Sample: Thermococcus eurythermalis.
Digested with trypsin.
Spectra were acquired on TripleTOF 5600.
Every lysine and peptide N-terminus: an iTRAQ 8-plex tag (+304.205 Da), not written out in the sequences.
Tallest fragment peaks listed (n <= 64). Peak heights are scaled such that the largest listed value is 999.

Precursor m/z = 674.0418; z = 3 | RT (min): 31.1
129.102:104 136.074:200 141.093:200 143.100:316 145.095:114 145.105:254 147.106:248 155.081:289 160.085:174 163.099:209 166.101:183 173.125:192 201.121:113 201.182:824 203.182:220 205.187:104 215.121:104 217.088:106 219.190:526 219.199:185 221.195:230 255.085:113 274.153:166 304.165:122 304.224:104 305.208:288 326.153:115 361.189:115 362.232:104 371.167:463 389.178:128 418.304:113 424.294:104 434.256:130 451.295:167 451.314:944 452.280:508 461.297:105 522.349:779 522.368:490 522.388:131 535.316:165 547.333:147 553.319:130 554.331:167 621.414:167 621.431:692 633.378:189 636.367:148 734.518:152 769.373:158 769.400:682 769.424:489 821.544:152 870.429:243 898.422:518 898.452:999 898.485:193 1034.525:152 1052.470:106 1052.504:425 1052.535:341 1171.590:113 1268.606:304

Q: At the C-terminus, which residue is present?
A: Lysine, symbol K.

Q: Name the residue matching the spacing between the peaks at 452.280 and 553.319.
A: The gap equals 101.039 and corresponds to threonine (T), which has a residue mass of 101.048.

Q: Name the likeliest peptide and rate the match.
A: FTTDEPGFSIVAK
Posterior probability: 99%

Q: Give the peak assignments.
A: 424.29 is a1, 451.31 is y1, 452.28 is b1, 522.35 is y2, 535.32 is b2-H2O, 553.32 is b2, 621.43 is y3, 636.37 is b3-H2O, 734.52 is y4, 769.40 is b4, 821.54 is y5, 898.45 is b5, 1034.53 is b7-H2O, 1052.54 is b7, 1268.61 is b9-H2O

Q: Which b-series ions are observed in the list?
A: b1, b2, b4, b5 and b7.

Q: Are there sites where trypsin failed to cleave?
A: None were missed.

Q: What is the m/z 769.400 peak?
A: That's b4 at m/z 769.400, in other words the first 4 residues (FTTD), charge 1+.

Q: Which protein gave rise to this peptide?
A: Phosphoesterase (TEU_01910, A0A097QRT2), residues 294 to 306.